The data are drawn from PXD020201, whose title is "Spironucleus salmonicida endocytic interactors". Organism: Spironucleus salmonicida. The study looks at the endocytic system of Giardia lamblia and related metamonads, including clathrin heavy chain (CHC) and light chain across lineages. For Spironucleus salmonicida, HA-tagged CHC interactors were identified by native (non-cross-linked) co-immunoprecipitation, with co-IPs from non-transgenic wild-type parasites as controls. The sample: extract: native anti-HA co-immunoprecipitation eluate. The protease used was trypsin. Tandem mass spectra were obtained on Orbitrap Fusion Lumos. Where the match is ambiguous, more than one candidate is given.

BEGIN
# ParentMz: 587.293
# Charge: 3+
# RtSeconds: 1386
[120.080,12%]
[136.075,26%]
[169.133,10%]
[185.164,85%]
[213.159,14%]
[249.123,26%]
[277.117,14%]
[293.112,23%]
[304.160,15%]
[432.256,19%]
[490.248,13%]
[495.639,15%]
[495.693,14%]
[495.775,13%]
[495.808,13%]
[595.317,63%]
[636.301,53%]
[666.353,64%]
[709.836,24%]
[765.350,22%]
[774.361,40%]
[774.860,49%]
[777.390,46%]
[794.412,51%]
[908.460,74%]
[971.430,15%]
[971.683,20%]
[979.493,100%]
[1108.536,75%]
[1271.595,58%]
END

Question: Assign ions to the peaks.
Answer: 304.160 (y2); 432.256 (y3); 595.317 (y4); 666.353 (y5); 794.412 (y6); 908.460 (y7); 979.493 (y8); 490.248 (y8 2+); 1108.536 (y9); 1271.595 (y10); 636.301 (y10 2+); 709.836 (y11 2+); 774.361 (y12 2+); 213.159 (b2); 777.390 (y6-NH3); 765.350 (y12-H2O 2+); 185.164 (a2); 249.123 (internal EF-CO); 277.117 (internal EF); 293.112 (internal YE); 120.080 (imm F); 136.075 (imm Y); 774.860 (y12 2+ isotope)

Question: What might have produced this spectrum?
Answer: IVEFYEANQAYKER
Estimated confidence: firm

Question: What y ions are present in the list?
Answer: y2, y3, y4, y5, y6, y7, y8, y9, y10, y11 and y12.